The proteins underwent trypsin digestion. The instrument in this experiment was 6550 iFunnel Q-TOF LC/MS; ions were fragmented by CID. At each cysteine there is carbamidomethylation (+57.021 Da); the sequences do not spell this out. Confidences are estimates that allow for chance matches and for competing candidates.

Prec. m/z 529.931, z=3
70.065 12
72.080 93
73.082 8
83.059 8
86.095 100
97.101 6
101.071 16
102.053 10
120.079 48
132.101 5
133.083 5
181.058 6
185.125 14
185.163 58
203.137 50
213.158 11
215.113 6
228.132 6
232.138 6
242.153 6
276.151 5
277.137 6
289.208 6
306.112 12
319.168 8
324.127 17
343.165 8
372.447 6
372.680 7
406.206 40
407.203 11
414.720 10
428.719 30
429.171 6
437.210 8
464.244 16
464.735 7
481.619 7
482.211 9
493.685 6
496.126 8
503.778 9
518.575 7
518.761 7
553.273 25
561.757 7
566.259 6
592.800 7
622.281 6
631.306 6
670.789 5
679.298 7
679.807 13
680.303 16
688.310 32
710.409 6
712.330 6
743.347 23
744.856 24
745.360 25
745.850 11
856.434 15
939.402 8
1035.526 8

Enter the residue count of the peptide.
Length: 14 residues.

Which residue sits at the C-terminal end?
Arginine, i.e. R.

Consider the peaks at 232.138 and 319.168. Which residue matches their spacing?
Gap: 87.030 | Match: serine (S) | Residue mass: 87.032

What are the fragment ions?
232.138 → y2
319.168 → y3
406.206 → y4
553.273 → y5
277.137 → y5++
939.402 → y8
688.310 → y12++
744.856 → y13++
213.158 → b2
1035.526 → b9
215.113 → y2-NH3
622.281 → y11-NH3++
679.298 → y12-H2O++
679.807 → y12-NH3++
185.163 → a2
324.127 → internal DAH
437.210 → internal LDAH
72.080 → imm. V
86.095 → imm. L/I
101.071 → imm. Q
102.053 → imm. E
120.079 → imm. F
73.082 → imm. V M+1
680.303 → y12-NH3++ M+1
745.360 → y13++ M+1

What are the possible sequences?
#1 VLDAHIEEQFSSGR, probability 0.99

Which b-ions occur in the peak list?
b2 and b9.

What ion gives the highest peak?
That's imm. L/I at m/z 86.095, in other words the immonium ion of leucine or isoleucine.

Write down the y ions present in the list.
y2, y3, y4, y5, y8, y12 and y13.

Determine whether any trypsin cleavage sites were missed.
No missed sites.